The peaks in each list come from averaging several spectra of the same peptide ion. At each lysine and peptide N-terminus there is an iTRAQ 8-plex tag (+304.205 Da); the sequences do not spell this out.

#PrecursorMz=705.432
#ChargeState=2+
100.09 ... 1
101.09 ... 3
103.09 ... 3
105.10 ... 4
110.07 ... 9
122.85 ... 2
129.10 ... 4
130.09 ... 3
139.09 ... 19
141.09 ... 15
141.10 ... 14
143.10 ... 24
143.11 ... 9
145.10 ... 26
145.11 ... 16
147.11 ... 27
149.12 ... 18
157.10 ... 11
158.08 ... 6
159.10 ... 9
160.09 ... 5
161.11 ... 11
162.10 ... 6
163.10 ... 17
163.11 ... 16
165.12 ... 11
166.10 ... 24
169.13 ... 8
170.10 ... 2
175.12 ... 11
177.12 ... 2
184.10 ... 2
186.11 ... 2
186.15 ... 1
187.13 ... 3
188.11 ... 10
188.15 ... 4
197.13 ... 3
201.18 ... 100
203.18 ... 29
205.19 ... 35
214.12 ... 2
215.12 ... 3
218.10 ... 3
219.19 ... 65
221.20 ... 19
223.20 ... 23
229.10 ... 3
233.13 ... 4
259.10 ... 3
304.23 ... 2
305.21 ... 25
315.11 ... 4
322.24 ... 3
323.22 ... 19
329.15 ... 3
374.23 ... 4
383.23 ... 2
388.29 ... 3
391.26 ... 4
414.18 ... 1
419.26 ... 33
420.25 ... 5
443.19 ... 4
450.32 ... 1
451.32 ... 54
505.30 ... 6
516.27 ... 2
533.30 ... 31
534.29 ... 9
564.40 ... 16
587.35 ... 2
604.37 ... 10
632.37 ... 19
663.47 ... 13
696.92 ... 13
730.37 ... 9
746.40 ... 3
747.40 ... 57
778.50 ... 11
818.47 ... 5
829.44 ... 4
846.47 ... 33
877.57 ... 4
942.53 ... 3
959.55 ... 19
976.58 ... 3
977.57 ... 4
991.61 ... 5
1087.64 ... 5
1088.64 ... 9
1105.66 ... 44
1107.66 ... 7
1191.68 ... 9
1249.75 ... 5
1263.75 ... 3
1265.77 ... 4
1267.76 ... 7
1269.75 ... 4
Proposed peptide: NNVDVIK, probability 0.99
PTMs: only the fixed ones
Formula: C48[13C]14H108N16[15N]2O18
Theoretical neutral mass: 1408.8499 Da
Protein's organism: Escherichia coli
Ion assignments: 305.21: cleaved tag, 329.15: internal NVD, 391.26: a1, 419.26: b1, 420.25: b1 isotope, 451.32: y1, 505.30: a2, 516.27: b2-NH3, 533.30: b2, 534.29: b2 isotope, 564.40: y2, 604.37: a3, 632.37: b3, 663.47: y3, 696.92: parent-NH3²⁺, 730.37: b4-NH3, 747.40: b4, 778.50: y4, 818.47: a5, 829.44: b5-NH3, 846.47: b5, 877.57: y5, 942.53: b6-NH3, 959.55: b6, 991.61: y6

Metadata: Sample: Escherichia coli. Ions fragmented via HCD.